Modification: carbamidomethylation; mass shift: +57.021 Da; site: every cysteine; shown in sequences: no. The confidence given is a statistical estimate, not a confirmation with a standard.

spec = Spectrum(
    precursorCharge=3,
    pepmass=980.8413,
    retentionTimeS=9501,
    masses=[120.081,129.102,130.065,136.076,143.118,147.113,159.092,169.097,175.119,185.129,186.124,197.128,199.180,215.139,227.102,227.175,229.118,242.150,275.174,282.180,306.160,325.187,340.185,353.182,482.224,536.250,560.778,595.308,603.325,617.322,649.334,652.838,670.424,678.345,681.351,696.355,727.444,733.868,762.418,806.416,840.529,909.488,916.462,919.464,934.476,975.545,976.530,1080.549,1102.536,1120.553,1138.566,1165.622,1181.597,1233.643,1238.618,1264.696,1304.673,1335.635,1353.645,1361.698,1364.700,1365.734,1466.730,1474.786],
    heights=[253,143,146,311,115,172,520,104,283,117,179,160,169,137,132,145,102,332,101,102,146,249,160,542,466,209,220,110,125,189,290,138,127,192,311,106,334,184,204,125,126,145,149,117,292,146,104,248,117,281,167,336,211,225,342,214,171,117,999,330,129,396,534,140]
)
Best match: EGLAANHIEWIAGIINGTGNFILSE[+14.0157]MR
Assignment confidence: low, 40%
Runners-up: none in contention
Measured neutral mass: 2939.502 Da
Annotated peaks: y_1 +R (175.119), y_2 +M (306.160), y_4 +SE[+14.0157] (536.250), y_5 +L (649.334), y_6 +I (762.418), y_7 +F (909.488), y_9 +GN (1080.549), y_10 +T (1181.597), y_11 +G (1238.618), b_8 (806.416), y_12-NH3 (1335.635), b_4-H2O (353.182), int(GLA) (242.150), imm(F) (120.081), imm(W) (159.092)

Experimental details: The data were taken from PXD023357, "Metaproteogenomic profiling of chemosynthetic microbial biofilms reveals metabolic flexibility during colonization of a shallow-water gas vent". Recorded for this sample: organism: microbial mat metagenome (Epsilon- and Gammaproteobacteria); material: filamentous microbial biofilm; setting: shallow-water marine gas vent, about 3 m depth; extract: total protein, Laemmli buffer and urea, in-gel trypsin digest; method: label-free nanoLC-MS/MS, C18, Q Exactive HF, data-dependent acquisition. Digestion enzyme: trypsin.